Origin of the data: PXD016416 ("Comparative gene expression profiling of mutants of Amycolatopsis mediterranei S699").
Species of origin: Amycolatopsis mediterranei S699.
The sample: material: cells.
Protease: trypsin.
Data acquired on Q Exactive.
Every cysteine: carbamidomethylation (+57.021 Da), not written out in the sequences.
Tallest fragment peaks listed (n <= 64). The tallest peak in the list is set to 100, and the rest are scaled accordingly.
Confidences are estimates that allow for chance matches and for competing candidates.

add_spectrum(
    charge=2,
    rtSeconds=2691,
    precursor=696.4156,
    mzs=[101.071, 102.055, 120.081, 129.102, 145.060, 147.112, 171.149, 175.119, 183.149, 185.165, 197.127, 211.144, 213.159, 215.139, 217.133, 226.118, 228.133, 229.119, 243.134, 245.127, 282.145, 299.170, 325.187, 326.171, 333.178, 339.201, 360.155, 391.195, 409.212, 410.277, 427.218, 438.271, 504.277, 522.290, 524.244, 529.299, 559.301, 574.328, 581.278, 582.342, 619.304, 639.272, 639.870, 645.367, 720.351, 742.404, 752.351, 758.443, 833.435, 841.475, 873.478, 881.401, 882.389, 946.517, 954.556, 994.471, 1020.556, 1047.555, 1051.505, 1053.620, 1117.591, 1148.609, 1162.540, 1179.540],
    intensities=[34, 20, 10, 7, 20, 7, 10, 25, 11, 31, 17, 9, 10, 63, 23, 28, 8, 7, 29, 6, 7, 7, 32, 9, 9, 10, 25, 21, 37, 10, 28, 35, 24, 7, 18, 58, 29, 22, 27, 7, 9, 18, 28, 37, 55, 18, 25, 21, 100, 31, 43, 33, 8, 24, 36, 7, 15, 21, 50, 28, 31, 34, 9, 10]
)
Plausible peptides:
* LPQVLVNVPVADK [99%]
Mods: none; Theoretical neutral mass: 1390.8184 Da; Precursor mass error: -1.3 ppm; Intensity explained: 23%; Species: Amycolatopsis mediterranei; Measured neutral mass: 1390.817 Da; Residues whose order the peaks leave open: N7-V8, P9-V10, A11-D12
Labelled peaks:
101.071,imm. Q
129.102,y1-H2O
147.112,y1
183.149,a2
211.144,b2
333.178,y3
339.201,b3
410.277,a4
438.271,b4
529.299,y5
582.342,y11-H2O++
639.870,y12++
742.404,y7
841.475,y8
954.556,y9
1053.620,y10
Probably mixed in: EITTIITDTVER (2+), giving y1 175.119, b2 243.134, y4 504.277, y5 619.304, y6 720.351, y7 833.435, y8 946.517, y10 1148.609